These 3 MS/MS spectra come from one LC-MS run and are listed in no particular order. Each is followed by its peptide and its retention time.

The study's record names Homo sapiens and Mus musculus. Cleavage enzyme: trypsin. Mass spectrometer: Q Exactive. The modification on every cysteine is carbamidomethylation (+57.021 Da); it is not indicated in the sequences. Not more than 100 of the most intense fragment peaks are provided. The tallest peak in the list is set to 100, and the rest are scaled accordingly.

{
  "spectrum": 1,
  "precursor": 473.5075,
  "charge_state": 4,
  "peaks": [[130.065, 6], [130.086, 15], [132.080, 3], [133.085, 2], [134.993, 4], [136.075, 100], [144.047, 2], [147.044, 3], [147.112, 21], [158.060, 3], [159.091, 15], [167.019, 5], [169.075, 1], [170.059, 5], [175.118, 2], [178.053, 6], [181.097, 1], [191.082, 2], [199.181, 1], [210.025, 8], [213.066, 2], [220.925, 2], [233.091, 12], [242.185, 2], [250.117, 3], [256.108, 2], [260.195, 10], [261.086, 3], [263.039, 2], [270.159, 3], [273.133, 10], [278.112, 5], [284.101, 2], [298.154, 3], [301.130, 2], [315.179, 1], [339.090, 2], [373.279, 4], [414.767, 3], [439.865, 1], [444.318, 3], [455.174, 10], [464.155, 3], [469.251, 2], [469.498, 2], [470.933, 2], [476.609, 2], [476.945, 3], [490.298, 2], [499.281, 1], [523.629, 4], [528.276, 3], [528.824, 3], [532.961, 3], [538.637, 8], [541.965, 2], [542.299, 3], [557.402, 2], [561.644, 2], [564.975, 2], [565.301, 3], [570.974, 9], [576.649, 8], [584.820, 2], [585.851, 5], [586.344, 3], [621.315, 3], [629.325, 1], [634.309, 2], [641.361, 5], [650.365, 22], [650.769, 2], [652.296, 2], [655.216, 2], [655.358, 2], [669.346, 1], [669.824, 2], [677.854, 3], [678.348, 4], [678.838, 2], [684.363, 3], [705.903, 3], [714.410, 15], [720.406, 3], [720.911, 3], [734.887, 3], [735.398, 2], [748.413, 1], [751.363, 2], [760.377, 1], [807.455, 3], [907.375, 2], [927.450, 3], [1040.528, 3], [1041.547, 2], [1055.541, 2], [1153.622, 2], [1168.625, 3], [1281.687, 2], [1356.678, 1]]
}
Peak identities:
y1 +K	147.112
y2 +L	260.195
y3 +L	373.279
y4 +A	444.318
y5 +I	557.402
y7^2+ +RD	414.767
y9^2+ +LD	528.824
y10^2+ +N	585.851
y11^2+ +E	650.365
y12^2+ +K	714.410
y12^3+	476.609
y13^2+ +W	807.455
y13^3+	538.637
y14^3+ +N	576.649
b2 +YN	278.112
y1-NH3	130.086
y2-H2O	242.185
y11-H2O^2+	641.361
y12-NH3^2+	705.903
b2-NH3	261.086
b12-NH3^2+	751.363
a2	250.117
prec-NH3^4+	469.251
int NW-CO	273.133
int NW	301.130
int WK	315.179
Y immonium	136.075
W immonium	159.091
prec-NH3^4+ isotope	469.498
y12^3+ isotope	476.945
Candidates, best first: {"YNWKENLDRDIALLK": 0.99}
Eluted at 132.2 min

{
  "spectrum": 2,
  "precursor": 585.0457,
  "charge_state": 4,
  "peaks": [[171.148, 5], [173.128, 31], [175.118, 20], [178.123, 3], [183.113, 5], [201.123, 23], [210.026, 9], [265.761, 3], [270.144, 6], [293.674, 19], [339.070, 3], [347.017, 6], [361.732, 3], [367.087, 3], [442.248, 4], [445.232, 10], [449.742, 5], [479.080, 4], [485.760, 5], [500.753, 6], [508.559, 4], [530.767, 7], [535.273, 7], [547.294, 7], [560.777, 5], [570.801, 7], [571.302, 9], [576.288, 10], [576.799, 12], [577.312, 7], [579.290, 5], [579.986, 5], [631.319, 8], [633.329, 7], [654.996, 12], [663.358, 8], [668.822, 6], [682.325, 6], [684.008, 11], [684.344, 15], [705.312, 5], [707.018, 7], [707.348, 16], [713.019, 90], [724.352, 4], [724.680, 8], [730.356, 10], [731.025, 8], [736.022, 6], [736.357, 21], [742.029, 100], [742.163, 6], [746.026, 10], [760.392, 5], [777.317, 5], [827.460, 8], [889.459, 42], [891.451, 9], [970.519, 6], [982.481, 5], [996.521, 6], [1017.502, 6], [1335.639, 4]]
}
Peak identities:
y1 +R	175.118
y5	663.358
y7 +PE	889.459
y7^2+	445.232
y8 +Q	1017.502
y12^2+	760.392
y15^3+ +SRE	631.319
y16^3+ +A	654.996
y17^3+ +S	684.008
y18^3+ +S	713.019
y19^3+ +S	742.029
b2 +LS	201.123
y8-NH3^2+	500.753
b2-H2O	183.113
b3-H2O	270.144
a2	173.128
y17^3+ isotope	684.344
Candidates, best first: {"LSSSASREPYKNQPEKTCVR": 0.99}
Eluted at 46.0 min

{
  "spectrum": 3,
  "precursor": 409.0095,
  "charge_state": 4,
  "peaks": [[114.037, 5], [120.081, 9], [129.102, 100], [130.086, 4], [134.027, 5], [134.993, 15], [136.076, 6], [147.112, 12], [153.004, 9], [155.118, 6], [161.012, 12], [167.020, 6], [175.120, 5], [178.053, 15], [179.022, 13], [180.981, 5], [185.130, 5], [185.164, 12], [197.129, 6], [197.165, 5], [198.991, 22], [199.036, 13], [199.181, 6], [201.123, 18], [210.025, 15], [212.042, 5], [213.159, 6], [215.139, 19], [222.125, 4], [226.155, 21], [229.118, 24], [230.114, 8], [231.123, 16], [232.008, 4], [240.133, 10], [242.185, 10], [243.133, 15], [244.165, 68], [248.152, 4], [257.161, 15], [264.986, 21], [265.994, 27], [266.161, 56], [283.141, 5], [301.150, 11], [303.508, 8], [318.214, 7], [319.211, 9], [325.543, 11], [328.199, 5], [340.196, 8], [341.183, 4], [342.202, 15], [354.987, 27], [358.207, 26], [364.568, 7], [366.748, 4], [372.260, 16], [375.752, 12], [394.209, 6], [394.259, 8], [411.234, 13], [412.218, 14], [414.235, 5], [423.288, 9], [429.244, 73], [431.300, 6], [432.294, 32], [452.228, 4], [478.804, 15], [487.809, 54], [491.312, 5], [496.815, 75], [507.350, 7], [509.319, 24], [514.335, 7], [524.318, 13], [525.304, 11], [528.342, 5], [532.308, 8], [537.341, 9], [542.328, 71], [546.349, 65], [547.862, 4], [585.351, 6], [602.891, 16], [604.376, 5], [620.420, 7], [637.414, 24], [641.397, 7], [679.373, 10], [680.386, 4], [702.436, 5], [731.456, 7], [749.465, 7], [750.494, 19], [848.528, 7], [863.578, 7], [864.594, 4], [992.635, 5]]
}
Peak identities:
y1 +K	147.112
y2 +P	244.165
y3 +K	372.260
y4 +H	509.319
y5 +K	637.414
y5^2+	319.211
y6 +L	750.494
y6^2+	375.752
y7 +L	863.578
y7^2+	432.294
y8^2+ +E	496.815
y9^2+ +V	546.349
y9^3+	364.568
y10^2+ +L	602.891
b2 +KQ	257.161
b3 +T	358.207
b4 +A	429.244
b5 +L	542.328
b6 +V	641.397
y1-H2O	129.102
y1-NH3	130.086
y2-H2O	226.155
y8-H2O^2+	487.809
y9-H2O^2+	537.341
b2-NH3	240.133
b2-H2O^2+	120.081
b3-H2O	340.196
b3-NH3	341.183
b4-H2O	411.234
b4-NH3	412.218
b5-H2O	524.318
b5-NH3	525.304
a5	514.335
int AL	185.130
int LV-CO	185.164
int VE-CO	201.123
int LV	213.159
int EL-CO	215.139
int VE	229.118
int QT	230.114
int LK	242.185
int EL	243.133
int KH	266.161
int QTA-H2O	283.141
int QTA	301.150
int LVE	342.202
int QTAL	414.235
Candidates, best first: {"KQTALVELLKHKPK": 0.99}
Eluted at 90.0 min